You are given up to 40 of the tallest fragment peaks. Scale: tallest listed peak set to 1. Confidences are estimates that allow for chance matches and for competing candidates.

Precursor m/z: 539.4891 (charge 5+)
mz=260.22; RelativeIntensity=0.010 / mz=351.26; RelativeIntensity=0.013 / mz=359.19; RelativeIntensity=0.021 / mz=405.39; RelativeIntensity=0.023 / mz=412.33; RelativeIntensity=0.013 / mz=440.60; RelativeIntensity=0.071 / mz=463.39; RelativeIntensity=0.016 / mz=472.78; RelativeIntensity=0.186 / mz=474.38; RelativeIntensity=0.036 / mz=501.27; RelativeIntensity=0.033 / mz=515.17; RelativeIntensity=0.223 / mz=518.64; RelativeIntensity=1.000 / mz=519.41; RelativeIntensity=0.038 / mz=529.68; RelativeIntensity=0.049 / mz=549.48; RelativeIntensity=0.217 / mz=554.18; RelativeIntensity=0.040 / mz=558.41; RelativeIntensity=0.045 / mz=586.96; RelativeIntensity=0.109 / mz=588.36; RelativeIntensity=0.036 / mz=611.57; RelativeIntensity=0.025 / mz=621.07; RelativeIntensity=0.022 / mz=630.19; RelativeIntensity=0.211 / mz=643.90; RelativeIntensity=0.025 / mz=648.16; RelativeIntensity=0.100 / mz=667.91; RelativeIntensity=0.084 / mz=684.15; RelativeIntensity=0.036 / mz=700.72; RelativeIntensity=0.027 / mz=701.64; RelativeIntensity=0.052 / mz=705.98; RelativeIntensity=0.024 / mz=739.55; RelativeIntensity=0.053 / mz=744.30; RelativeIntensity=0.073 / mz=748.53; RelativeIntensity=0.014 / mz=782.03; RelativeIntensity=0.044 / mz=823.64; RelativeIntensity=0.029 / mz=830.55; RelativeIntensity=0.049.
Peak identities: 474.38 y4; 588.36 y5; 701.64 y6; 830.55 y7
Top candidate: ANH[+57.0215]EQIIEAIKEMSVLELNDLVK
Match confidence: 0.10
Close rivals: ANHEQIIEAIKE[+57.0215]MSVLELNDLVK - 0.05; ANHEQIIE[+57.0215]AIKEMSVLELNDLVK - 0.05; ANHE[+57.0215]QIIEAIKEMSVLELNDLVK - 0.05; something unlisted - 0.75

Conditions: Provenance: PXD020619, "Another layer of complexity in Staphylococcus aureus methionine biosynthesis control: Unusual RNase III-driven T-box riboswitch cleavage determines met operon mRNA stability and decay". Sample source (organism): Staphylococcus aureus subsp. aureus str. Newman. Digestion enzyme: trypsin. Fragment tolerance: 0.5 m/z.